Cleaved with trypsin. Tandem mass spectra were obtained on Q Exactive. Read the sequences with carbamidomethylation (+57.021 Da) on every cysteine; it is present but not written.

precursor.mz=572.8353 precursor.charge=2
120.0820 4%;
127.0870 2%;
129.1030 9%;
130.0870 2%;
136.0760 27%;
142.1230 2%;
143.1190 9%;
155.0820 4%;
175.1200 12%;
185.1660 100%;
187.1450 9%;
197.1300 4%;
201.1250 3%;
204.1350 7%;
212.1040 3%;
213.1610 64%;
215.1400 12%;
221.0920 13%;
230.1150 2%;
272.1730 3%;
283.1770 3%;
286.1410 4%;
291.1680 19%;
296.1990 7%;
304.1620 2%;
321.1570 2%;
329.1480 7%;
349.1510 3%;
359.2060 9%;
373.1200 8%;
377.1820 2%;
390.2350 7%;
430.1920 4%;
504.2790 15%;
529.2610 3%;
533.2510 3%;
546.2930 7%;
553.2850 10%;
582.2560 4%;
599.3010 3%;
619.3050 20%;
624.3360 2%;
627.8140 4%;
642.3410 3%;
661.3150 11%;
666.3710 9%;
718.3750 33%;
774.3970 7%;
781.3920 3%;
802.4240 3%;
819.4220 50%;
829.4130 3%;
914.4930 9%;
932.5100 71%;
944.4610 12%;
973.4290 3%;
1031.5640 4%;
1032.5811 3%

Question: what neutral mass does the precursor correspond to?
That works out to 1143.656 Da: (m/z − 1.00728) × 2.

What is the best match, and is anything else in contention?
* IVLTVDNVSGK - 99%

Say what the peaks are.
[(129.1030, "y1-H2O"), (130.0870, "y1-NH3"), (185.1660, "a2"), (187.1450, "internal LT-CO"), (197.1300, "internal LT-H2O"), (201.1250, "internal TV"), (204.1350, "y2"), (213.1610, "b2"), (215.1400, "internal LT"), (291.1680, "y3"), (329.1480, "internal VDN"), (390.2350, "y4"), (430.1920, "internal TVDN"), (504.2790, "y5"), (619.3050, "y6"), (718.3750, "y7"), (819.4220, "y8"), (914.4930, "y9-H2O"), (932.5100, "y9"), (1031.5640, "y10")]

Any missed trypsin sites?
No site was missed.

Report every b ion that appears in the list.
b2.